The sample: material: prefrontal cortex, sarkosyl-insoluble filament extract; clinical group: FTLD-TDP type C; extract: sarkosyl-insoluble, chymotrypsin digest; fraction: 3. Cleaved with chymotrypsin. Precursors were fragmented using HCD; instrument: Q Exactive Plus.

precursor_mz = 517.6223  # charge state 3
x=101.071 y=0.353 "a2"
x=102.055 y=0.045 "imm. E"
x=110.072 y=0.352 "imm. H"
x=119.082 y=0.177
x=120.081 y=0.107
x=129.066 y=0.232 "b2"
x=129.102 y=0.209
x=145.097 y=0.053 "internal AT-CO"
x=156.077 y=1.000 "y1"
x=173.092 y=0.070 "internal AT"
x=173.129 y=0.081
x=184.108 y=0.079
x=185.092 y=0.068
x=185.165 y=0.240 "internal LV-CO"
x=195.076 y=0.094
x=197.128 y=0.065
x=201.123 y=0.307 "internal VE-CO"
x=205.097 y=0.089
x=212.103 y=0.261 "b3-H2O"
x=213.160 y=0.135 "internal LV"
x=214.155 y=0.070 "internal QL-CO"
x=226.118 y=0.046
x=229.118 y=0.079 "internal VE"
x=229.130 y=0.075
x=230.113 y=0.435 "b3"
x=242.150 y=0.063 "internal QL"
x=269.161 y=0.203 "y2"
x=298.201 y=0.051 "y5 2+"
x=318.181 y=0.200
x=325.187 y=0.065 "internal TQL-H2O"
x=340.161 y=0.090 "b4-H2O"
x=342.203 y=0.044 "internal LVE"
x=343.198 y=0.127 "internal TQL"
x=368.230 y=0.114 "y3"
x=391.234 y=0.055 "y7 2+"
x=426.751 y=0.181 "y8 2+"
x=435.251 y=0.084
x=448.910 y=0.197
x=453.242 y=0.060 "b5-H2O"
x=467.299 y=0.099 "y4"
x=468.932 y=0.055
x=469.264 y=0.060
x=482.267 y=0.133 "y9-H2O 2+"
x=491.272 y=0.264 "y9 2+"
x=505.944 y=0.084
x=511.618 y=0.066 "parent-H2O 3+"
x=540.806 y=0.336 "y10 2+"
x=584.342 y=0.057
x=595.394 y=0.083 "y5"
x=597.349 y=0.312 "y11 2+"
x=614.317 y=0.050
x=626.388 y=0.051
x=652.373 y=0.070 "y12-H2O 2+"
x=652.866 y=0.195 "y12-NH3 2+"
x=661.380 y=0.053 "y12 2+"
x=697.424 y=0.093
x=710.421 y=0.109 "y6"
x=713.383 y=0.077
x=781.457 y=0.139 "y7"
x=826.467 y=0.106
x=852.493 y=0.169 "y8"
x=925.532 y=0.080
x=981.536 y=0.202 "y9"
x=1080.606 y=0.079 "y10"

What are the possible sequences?
1. GATQLVEAADKVVLH | 99%